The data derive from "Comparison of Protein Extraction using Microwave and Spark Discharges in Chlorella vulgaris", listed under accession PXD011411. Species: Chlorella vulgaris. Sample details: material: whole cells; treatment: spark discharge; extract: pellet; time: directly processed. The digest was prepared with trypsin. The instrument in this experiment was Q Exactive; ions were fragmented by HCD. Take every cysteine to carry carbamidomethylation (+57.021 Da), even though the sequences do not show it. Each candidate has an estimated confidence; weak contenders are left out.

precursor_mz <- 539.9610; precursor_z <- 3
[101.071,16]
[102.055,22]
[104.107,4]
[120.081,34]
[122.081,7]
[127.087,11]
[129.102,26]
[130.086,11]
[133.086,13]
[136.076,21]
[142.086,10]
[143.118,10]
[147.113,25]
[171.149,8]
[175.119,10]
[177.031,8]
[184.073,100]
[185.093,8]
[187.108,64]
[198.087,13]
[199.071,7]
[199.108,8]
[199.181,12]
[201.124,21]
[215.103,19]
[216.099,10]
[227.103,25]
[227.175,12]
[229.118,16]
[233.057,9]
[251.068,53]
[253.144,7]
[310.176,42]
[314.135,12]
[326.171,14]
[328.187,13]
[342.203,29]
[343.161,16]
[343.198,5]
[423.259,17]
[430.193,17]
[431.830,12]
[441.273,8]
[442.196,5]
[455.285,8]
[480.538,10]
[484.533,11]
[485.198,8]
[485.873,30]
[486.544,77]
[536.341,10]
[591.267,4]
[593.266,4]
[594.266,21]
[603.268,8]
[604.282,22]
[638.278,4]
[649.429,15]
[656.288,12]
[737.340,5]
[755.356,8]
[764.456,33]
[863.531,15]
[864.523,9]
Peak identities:
| m/z | ion |
|---|---|
| 101.071 | imm(Q) |
| 102.055 | imm(E) |
| 129.102 | y1-H2O+ |
| 130.086 | y1-NH3+ |
| 136.076 | imm(Y) |
| 147.113 | y1+ |
| 187.108 | a2+ |
| 215.103 | b2+ |
| 310.176 | y2+ |
| 314.135 | int. SPE |
| 326.171 | int. PEV |
| 328.187 | int. EVV |
| 342.203 | int. DLL |
| 343.161 | b3+ |
| 423.259 | y3+ |
| 430.193 | b4+ |
| 441.273 | int. VDLL |
| 442.196 | int. QSPE |
| 455.285 | int. DLLI |
| 536.341 | y4+ |
| 638.278 | b6-H2O+ |
| 649.429 | y5+ |
| 656.288 | b6+ |
| 737.340 | b7-H2O+ |
| 755.356 | b7+ |
| 764.456 | y6+ |
| 863.531 | y7+ |
Peptide call: DVQSPEVVDLLIYK
How sure: firm, 99%
Modifications: none
Elemental formula: C74H120N16O24
Calculated monoisotopic mass: 1616.8661 Da
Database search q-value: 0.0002
Protein: Complex 1 LYR protein domain-containing protein (D9Q98_004620, A0A9D4TPZ5)
Residues: 72-85
Observed mass: 1616.861 Da